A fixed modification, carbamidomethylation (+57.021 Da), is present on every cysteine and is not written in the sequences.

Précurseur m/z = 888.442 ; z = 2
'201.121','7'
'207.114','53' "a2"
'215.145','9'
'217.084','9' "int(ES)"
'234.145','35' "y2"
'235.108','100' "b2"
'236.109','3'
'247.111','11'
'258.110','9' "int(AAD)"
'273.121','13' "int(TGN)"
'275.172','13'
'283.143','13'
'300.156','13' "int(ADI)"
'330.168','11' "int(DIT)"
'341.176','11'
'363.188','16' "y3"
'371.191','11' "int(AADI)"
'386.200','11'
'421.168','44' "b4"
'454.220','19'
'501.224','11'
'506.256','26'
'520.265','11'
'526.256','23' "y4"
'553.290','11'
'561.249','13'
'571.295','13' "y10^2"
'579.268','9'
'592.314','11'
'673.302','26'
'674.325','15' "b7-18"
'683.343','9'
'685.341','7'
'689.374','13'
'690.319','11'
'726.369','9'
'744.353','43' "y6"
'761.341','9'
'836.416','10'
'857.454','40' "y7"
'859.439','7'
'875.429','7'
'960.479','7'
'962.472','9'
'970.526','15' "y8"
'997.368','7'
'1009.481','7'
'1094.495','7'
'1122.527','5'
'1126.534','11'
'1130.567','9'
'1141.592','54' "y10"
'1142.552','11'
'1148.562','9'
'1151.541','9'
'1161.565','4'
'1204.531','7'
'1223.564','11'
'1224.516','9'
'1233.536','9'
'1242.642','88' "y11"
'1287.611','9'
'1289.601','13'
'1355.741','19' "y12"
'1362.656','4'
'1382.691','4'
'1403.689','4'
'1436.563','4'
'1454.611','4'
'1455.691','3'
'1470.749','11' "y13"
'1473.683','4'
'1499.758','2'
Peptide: YAADITGNILAFYESK 99%
Mods: none
Formula: C82H122N18O26
Share of listed intensity explained: 57%
Bonds covered: 11 of 15
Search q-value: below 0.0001
Order not fixed by the main ion series: Y1-A2, G7-N8, A11-F12, S15-K16

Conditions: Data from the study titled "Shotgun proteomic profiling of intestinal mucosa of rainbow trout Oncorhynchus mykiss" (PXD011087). The sample originates from Oncorhynchus mykiss. Sample conditions: material: posterior intestinal mucosa; treatment: Yersinia ruckeri biotype 2 (A7959-11) bath exposure; time: 3 days post exposure; extract: FASP tryptic digest. Proteins were subjected to digestion with trypsin. What were the spectra measured on? TripleTOF 5600.